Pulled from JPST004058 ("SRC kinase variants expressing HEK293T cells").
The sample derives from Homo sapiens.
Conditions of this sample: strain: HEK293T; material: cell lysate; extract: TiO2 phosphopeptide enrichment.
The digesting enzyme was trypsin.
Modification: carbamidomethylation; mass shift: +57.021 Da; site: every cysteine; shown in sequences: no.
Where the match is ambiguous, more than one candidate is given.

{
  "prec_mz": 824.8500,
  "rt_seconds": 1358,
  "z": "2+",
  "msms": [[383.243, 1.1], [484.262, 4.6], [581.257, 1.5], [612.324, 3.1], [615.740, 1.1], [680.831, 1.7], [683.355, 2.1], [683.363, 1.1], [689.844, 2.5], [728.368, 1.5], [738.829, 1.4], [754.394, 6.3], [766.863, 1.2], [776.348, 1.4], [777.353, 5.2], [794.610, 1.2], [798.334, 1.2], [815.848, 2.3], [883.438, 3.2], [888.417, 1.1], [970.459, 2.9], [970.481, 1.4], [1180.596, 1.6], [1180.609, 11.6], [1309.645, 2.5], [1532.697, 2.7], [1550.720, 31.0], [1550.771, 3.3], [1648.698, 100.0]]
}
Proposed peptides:
#1 GDS[Phospho]EPLSEAAQAHTR (almost certain)
Chemical formula: C63H102N21O29P; Calculated mass: 1647.6890 Da; Precursor mass error: -2.1 ppm; Bond coverage: 9 of 14; From protein: E3 ubiquitin-protein ligase BRE1B (RNF40, O75150); Taxon: Homo sapiens; Neutral mass: 1647.685 Da
Fragment assignments: 484.262 -> y4, 581.257 -> b6-H3PO4, 612.324 -> y5, 683.355 -> y6, 689.844 -> y13-H3PO4 2+, 738.829 -> y13 2+, 754.394 -> y7, 815.848 -> p-H2O 2+, 883.438 -> y8, 970.459 -> y9, 1180.609 -> y11, 1309.645 -> y12, 1648.698 -> p